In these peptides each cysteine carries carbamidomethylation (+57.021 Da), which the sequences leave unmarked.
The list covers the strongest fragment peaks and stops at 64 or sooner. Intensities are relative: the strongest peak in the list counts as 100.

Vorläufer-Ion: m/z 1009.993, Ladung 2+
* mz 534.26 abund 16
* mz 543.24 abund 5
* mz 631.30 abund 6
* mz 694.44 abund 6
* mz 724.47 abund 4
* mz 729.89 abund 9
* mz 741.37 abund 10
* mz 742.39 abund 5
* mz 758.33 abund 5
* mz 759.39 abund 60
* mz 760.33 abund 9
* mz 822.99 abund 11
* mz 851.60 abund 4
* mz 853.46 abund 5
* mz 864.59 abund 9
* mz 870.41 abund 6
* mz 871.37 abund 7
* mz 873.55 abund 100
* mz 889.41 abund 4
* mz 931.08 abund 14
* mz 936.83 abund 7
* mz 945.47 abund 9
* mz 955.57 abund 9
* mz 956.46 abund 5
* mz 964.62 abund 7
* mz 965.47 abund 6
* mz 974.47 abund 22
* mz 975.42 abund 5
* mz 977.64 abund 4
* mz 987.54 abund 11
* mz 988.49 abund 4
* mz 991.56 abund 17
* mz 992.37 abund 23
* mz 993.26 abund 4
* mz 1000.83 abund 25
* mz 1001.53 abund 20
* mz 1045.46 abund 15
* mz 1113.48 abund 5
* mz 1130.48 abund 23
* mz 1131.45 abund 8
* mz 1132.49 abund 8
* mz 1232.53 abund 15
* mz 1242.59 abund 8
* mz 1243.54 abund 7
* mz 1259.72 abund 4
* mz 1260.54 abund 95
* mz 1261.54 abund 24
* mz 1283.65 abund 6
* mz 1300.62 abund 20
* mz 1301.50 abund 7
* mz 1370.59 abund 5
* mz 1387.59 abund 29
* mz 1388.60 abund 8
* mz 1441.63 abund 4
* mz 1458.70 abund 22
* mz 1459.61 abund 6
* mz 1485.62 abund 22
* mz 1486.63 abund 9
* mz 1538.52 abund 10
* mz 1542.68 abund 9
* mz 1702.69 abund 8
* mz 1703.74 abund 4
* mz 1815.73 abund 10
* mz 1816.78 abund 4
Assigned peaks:
534.26 → y5
759.39 → y7 +PQ
974.47 → y9 +SQ
1130.48 → y10 +R
1300.62 → y12 +GI
1387.59 → y13 +S
694.44 → y13(2+)
1458.70 → y14 +A
729.89 → y14(2+)
822.99 → y15(2+) +W
873.55 → y16(2+) +T
931.08 → y17(2+) +D
889.41 → b9
1045.46 → b10 +R
1132.49 → b11 +S
1260.54 → b12 +Q
1485.62 → b14 +PQ
1542.68 → b15 +G
1702.69 → b16 +C
1815.73 → b17 +L
741.37 → y7-18
870.41 → y8-17
1113.48 → y10-17
1283.65 → y12-17
1370.59 → y13-17
1441.63 → y14-17
864.59 → y16-18(2+)
543.24 → b5-18
758.33 → b8-18
871.37 → b9-18
1242.59 → b12-18
1232.53 → a12
1000.83 → precursor-18(2+)
760.33 → y7 M+1
975.42 → y9 M+1
1131.45 → y10 M+1
1261.54 → b12 M+1
1301.50 → y12 M+1
1388.60 → y13 M+1
1459.61 → y14 M+1
1486.63 → b14 M+1
1703.74 → b16 M+1
1816.78 → b17 M+1
Likeliest peptide: ASDTWASGIRSQPQGCLGK
Match confidence: near certain
Elemental formula: C84H135N27O29S | Intensity explained: 80% | Cleavages seen: 14 of 18 | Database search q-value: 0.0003 | Measured neutral mass: 2017.971 Da | Order not fixed by the main ion series: A1-S2, G8-I9, P13-Q14, G18-K19

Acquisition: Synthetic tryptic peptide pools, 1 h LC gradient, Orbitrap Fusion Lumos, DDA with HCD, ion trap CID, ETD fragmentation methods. Fragmentation technique: CID. Low-resolution MS/MS; allow 0.5 m/z on fragment masses. Material: synthetic peptides.